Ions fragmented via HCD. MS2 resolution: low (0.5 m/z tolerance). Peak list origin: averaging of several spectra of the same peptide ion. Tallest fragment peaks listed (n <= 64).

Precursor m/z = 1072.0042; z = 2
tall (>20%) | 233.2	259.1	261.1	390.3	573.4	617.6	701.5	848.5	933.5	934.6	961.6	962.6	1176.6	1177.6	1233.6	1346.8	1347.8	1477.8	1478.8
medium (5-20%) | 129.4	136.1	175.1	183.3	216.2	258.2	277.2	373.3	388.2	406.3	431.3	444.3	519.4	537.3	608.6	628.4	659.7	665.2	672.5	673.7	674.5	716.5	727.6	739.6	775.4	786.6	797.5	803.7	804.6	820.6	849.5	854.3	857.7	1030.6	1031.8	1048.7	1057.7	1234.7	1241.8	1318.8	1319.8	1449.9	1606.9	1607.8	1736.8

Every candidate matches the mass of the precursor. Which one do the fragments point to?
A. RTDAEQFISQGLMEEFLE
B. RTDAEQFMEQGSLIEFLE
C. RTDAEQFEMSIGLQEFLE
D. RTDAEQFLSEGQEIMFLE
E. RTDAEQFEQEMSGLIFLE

Pick A, RTDAEQFISQGLMEEFLE.

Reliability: near certain, 99%
Marked peaks:
261.1  y_2
537.3  y_4
797.5  y_6
258.2  b_2
373.3  b_3
444.3  b_4
573.4  b_5
701.5  b_6
848.5  b_7
961.6  b_8
1048.7  b_9
1176.6  b_10
1233.6  b_11
617.6  b_11++
1346.8  b_12
1477.8  b_13
739.6  b_13++
1606.9  b_14
390.3  y_3-H2O
519.4  y_4-H2O
1030.6  b_9-H2O
820.6  a_7
933.5  a_8
849.5  b_7 M+1
962.6  b_8 M+1
1177.6  b_10 M+1
1234.7  b_11 M+1
1347.8  b_12 M+1
1478.8  b_13 M+1
1607.8  b_14 M+1